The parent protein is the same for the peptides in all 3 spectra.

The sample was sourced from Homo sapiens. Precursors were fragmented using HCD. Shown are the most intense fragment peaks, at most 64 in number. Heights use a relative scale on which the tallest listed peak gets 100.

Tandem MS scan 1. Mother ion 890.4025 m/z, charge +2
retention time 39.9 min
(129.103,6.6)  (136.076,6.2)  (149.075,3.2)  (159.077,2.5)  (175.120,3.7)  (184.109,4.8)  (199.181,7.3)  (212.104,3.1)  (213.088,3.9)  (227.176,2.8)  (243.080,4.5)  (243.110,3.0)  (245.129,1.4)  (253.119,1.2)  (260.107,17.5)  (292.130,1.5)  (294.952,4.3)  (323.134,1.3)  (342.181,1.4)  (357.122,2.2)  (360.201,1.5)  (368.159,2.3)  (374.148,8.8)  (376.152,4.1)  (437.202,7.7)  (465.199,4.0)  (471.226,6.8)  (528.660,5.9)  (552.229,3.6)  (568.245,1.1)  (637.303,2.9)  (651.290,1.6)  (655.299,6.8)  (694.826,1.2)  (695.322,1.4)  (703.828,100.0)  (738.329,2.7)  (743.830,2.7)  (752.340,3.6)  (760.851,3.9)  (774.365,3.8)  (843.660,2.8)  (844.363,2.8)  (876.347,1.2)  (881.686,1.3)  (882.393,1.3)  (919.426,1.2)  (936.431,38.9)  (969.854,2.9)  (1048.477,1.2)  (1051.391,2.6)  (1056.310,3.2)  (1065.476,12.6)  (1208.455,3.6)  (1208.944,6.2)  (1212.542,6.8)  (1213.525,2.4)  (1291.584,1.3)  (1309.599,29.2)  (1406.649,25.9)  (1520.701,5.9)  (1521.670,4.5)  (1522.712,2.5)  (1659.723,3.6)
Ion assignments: 175.12 -> y1, 184.11 -> NP-28 internal, 212.10 -> NP internal, 243.08 -> b2-17, 243.11 -> QN internal, 245.13 -> PF internal, 260.11 -> b2, 342.18 -> PPF internal, 357.12 -> b3-17, 374.15 -> b3, 437.20 -> y3, 471.23 -> PPFE internal, 552.23 -> y4, 651.29 -> y5, 655.30 -> y11(2+), 694.83 -> y12-18(2+), 695.32 -> y12-17(2+), 703.83 -> y12(2+), 738.33 -> y6, 752.34 -> y13-17(2+), 760.85 -> y13(2+), 844.36 -> b7, 936.43 -> y8, 1065.48 -> y9, 1212.54 -> y10, 1291.58 -> y11-18, 1309.60 -> y11, 1406.65 -> y12, 1520.70 -> y13
Suggested sequence: MQNPPFEPTSVDMMR
ID confidence: 99%

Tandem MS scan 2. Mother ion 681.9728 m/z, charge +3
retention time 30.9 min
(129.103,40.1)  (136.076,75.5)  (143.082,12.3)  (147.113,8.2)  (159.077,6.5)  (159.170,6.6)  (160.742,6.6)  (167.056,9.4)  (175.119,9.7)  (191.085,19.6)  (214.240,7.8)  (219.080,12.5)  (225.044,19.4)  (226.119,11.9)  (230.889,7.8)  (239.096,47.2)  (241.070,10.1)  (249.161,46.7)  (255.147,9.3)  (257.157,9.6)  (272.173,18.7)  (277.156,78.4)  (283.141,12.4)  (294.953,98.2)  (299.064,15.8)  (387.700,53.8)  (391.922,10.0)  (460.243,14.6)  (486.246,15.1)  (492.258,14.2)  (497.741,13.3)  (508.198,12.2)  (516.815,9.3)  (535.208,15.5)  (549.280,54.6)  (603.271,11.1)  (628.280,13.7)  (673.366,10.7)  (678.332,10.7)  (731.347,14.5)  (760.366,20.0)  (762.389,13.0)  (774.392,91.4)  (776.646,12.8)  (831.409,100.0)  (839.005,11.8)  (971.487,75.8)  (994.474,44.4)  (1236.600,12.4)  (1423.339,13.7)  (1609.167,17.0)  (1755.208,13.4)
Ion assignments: 136.08 -> immonium Y, 175.12 -> y1, 191.09 -> a2, 219.08 -> b2, 226.12 -> PQ internal, 255.15 -> y2-17, 272.17 -> y2, 283.14 -> GPQ internal, 387.70 -> y7(2+), 492.26 -> y4, 497.74 -> y9(2+), 549.28 -> y5, 731.35 -> y14(2+), 774.39 -> y7, 831.41 -> y8, 994.47 -> y9
Suggested sequence: SMGSYGPQGGQYGPQGGYPR
ID confidence: 99%

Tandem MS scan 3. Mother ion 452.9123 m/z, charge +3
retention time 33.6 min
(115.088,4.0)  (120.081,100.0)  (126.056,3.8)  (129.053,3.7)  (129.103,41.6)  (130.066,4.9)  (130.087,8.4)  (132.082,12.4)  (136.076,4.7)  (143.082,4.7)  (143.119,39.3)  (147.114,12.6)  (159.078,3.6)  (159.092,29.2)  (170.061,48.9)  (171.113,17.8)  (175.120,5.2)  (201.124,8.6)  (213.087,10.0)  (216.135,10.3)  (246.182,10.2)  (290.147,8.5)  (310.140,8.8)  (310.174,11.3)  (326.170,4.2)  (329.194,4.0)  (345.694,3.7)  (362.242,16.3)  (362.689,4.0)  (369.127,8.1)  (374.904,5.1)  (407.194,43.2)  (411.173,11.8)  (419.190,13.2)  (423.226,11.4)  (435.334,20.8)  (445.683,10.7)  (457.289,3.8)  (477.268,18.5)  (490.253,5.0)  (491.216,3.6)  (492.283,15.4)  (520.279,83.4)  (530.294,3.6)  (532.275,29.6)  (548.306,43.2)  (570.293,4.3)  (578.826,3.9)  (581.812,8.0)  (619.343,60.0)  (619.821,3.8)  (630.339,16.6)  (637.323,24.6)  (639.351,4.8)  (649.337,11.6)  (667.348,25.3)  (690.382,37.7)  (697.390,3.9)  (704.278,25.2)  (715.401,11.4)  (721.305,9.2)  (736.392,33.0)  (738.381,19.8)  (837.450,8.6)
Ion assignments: 115.09 -> AA-28 internal, 120.08 -> immonium F, 129.10 -> y1-18, 130.09 -> y1-17, 143.08 -> AA internal, 147.11 -> y1, 213.09 -> PD internal, 216.14 -> SK internal, 310.14 -> PPD internal, 310.17 -> y6(2+), 326.17 -> PDI internal, 345.69 -> y7(2+), 362.24 -> y3, 407.19 -> b4, 423.23 -> PPDI internal, 477.27 -> y4, 492.28 -> a5, 520.28 -> b5, 530.29 -> y5-18, 548.31 -> y5, 570.29 -> PPDIF internal, 581.81 -> y11(2+), 619.34 -> y6, 630.34 -> y12(2+), 639.35 -> a6, 649.34 -> b6-18, 667.35 -> b6, 690.38 -> y7, 738.38 -> b7, 837.45 -> y8
Suggested sequence: PPPDIFAAADSKK
ID confidence: 99%

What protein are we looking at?
AT-rich interactive domain-containing protein 1A (ARID1A, O14497).